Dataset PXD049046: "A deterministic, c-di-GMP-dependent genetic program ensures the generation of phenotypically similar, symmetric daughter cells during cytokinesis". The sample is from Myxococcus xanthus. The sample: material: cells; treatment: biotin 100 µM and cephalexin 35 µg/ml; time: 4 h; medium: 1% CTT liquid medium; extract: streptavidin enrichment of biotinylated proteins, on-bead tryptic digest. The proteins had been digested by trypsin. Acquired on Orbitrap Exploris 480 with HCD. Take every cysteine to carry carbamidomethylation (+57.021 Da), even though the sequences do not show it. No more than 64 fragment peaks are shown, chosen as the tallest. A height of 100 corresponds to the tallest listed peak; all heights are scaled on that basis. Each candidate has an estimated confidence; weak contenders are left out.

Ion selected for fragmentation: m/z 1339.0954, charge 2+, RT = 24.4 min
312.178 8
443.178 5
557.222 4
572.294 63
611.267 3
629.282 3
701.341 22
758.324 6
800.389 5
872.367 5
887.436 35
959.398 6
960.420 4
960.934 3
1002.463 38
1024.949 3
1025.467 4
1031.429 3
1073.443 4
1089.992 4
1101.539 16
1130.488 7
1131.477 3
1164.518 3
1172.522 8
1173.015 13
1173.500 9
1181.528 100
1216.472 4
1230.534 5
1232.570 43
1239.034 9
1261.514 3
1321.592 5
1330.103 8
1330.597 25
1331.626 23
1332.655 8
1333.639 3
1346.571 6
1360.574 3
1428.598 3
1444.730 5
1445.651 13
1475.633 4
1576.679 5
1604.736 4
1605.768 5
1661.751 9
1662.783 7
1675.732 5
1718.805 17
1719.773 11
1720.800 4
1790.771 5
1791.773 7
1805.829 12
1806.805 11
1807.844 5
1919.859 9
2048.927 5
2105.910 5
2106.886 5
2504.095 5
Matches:
1. SLDPSEENSGGCLVMVDSVEPYHR: 99%
Modifications: only the fixed ones; Explained intensity: 79%; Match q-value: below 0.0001; Source protein: Glyoxalase (BHS09_10515, A0AAE6FY78); Precursor neutral mass: 2676.176 Da; Stretches of unproven order: S1-L2, P4-E6, S18-V19, P21-Y22, H23-R24
Fragment matches:
312.178 y2
443.178 internal-PSEE
557.222 internal-PSEEN
572.294 y4
611.267 b6-H2O
629.282 b6
701.341 y5
758.324 b7
872.367 b8
887.436 y7
959.398 b9
1002.463 y8
1024.949 y18++
1073.443 b11
1101.539 y9
1172.522 y21-H2O++
1173.015 y21-NH3++
1181.528 y21++
1230.534 y22-NH3++
1232.570 y10
1239.034 y22++
1330.103 precursor-H2O++
1330.597 precursor-NH3++
1331.626 y11
1346.571 b13
1428.598 b14-NH3
1444.730 y12
1576.679 b15
1604.736 y13
1661.751 y14
1675.732 b16
1718.805 y15
1790.771 b17
1791.773 b17 isotope
1805.829 y16
1919.859 y17
2048.927 y18
2105.910 b20